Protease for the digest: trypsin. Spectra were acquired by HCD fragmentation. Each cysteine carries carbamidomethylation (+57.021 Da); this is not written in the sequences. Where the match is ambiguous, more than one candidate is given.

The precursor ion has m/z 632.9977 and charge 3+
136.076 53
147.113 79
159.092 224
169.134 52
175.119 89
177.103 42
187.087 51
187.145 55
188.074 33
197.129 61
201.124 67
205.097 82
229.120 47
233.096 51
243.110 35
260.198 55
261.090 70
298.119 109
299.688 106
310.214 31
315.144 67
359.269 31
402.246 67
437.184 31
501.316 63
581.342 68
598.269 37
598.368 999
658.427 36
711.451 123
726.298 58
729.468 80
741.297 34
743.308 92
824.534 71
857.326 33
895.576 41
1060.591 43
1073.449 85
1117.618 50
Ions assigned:
- 175.119: y1
- 402.246: y3
- 501.316: y4
- 598.368: y5
- 299.688: y5++
- 711.451: y6
- 824.534: y7
- 895.576: y8
- 743.308: b6
- 1073.449: b9
- 581.342: y5-NH3
- 298.119: b2-H2O
- 857.326: b7-NH3
- 169.134: internal PV-CO
- 197.129: internal PV
- 243.110: internal QN
- 310.214: internal IPV
- 315.144: internal WQ
- 159.092: immonium W
Top hit: [+42.0106]-SWQNQGMQALIPVINR
Certainty: 0.99
Chemical formula: C83H133N25O24S | Calculated mass: 1895.9676 Da | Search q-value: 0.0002 | Order not fixed by the main ion series: S1-G6, M7-Q8, I14-N15